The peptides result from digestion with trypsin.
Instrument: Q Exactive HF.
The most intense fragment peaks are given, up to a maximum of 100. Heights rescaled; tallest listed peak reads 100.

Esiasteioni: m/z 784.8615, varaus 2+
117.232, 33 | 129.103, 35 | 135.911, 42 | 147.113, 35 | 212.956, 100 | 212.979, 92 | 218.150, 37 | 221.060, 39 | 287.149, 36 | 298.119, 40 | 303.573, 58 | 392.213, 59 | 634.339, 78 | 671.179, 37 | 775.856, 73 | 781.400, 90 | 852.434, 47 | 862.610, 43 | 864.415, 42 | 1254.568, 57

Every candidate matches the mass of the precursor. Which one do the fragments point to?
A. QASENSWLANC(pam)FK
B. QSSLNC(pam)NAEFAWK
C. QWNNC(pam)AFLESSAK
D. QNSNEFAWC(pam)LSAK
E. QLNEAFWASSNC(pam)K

It is C, QWNNC(pam)AFLESSAK. For the b and y ions, the match counts are 1 for A, 1 for B, 7 for C, 2 for D and 1 for E.

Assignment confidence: firm, 99%
Peak annotations: y7 (781.400) | y6 (634.339) | prec-H2O++ (775.856) | y4 (392.213) | y11 (1254.568) | y8 (852.434) | b2-NH3 (298.119) | y2 (218.150) | a2 (287.149) | y1 (147.113) | y1-H2O (129.103)